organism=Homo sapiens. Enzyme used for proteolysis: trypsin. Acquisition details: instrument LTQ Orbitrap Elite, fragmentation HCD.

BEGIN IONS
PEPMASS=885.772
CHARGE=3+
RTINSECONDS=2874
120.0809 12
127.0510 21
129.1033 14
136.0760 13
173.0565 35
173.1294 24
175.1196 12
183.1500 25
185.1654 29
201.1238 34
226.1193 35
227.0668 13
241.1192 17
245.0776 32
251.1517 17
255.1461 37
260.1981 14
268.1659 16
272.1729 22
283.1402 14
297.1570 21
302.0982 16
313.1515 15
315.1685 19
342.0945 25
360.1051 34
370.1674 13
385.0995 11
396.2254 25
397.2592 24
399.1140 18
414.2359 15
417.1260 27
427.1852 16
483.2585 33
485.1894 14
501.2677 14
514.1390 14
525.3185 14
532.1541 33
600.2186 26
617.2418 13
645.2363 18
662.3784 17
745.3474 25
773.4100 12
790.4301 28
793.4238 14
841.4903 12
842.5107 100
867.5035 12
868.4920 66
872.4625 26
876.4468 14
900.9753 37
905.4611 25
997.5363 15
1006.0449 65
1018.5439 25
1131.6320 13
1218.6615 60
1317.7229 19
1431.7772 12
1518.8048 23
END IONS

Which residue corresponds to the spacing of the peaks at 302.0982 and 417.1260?
Observed difference: 115.0278. Matching residue: aspartate (D). Residue mass: 115.0269.

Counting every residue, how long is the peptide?
The peptide has 24 residues.

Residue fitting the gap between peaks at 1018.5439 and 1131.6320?
It works out to 113.0881, which fits leucine or isoleucine (L/I) (residue mass 113.0841).

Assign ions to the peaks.
260.1981 is y2; 397.2592 is y3; 525.3185 is y4; 662.3784 is y5; 790.4301 is y6; 905.4611 is y7; 1018.5439 is y8; 1131.6320 is y9; 1218.6615 is y10; 1317.7229 is y11; 1431.7772 is y12; 1518.8048 is y13; 872.4625 is y15^2; 900.9753 is y16^2; 1006.0449 is y18^2; 173.0565 is b2; 302.0982 is b3; 417.1260 is b4; 532.1541 is b5; 645.2363 is b6; 129.1033 is y1-18; 773.4100 is y6-17; 501.2677 is y8-17^2; 997.5363 is y18-17^2; 399.1140 is b4-18; 514.1390 is b5-18; 617.2418 is a6; 268.1659 is int. PLG; 283.1402 is int. GPQ; 313.1515 is int. PQS; 342.0945 is int. DED-18; 360.1051 is int. DED; 396.2254 is int. LGPQ; 414.2359 is int. NVSL

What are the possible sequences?
GDEDDIPLGPQSNVSLLDQHQHLK, firm

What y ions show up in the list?
y2, y3, y4, y5, y6, y7, y8, y9, y10, y11, y12, y13, y15, y16 and y18.

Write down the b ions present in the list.
b2, b3, b4, b5 and b6.

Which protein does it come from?
Probable ATP-dependent RNA helicase DDX41 (DDX41, Q9UJV9), residues 72 to 95.